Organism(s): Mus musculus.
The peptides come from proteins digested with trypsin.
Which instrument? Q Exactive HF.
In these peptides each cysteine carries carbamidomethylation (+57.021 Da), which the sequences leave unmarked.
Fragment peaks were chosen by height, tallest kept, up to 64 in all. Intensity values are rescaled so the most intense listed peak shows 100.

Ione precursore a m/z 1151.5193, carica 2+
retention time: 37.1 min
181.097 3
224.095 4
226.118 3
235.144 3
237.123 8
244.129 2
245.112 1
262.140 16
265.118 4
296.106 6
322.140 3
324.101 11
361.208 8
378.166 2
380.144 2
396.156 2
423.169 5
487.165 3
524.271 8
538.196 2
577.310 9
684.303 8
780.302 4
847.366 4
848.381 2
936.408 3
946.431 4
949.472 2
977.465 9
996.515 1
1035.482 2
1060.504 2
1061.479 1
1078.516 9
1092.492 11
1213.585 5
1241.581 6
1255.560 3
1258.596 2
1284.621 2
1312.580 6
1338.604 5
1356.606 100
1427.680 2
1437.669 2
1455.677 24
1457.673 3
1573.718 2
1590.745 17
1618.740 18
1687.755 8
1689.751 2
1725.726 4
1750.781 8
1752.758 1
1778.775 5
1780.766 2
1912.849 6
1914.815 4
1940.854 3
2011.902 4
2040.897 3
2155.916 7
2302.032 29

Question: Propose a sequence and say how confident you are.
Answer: TYGVRPSSETYDVYCYVDK - 99%

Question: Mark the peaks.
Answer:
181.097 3 [unassigned]
224.095 4 [unassigned]
226.118 3 [unassigned]
235.144 3 [unassigned]
237.123 8 [a2]
244.129 2 [y2-H2O]
245.112 1 [y2-NH3]
262.140 16 [y2]
265.118 4 [b2]
296.106 6 [internal YC-CO]
322.140 3 [b3]
324.101 11 [internal YC]
361.208 8 [y3]
378.166 2 [internal YDV]
380.144 2 [internal TYD]
396.156 2 [unassigned]
423.169 5 [internal VYC]
487.165 3 [internal YCY]
524.271 8 [y4]
538.196 2 [internal DVYC]
577.310 9 [b5]
684.303 8 [y5]
780.302 4 [unassigned]
847.366 4 [y6]
848.381 2 [unassigned]
936.408 3 [unassigned]
946.431 4 [y7]
949.472 2 [a9]
977.465 9 [b9]
996.515 1 [unassigned]
1035.482 2 [unassigned]
1060.504 2 [b10-H2O]
1061.479 1 [unassigned]
1078.516 9 [b10]
1092.492 11 [y18-NH3++]
1213.585 5 [a11]
1241.581 6 [b11]
1255.560 3 [unassigned]
1258.596 2 [unassigned]
1284.621 2 [unassigned]
1312.580 6 [unassigned]
1338.604 5 [b12-H2O]
1356.606 100 [b12]
1427.680 2 [a13]
1437.669 2 [b13-H2O]
1455.677 24 [b13]
1457.673 3 [unassigned]
1573.718 2 [unassigned]
1590.745 17 [a14]
1618.740 18 [b14]
1687.755 8 [unassigned]
1689.751 2 [unassigned]
1725.726 4 [y14]
1750.781 8 [a15]
1752.758 1 [unassigned]
1778.775 5 [b15]
1780.766 2 [unassigned]
1912.849 6 [unassigned]
1914.815 4 [unassigned]
1940.854 3 [unassigned]
2011.902 4 [unassigned]
2040.897 3 [b17]
2155.916 7 [b18]
2302.032 29 [precursor]

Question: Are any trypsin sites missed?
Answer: There are none.

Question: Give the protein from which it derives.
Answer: Aggrecan core protein (Acan, Q61282), residues 566 to 584.

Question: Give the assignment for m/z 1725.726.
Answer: The signal at m/z 1725.726 corresponds to y14, namely the last 14 residues (PSSETYDVYCYVDK), charge 1+.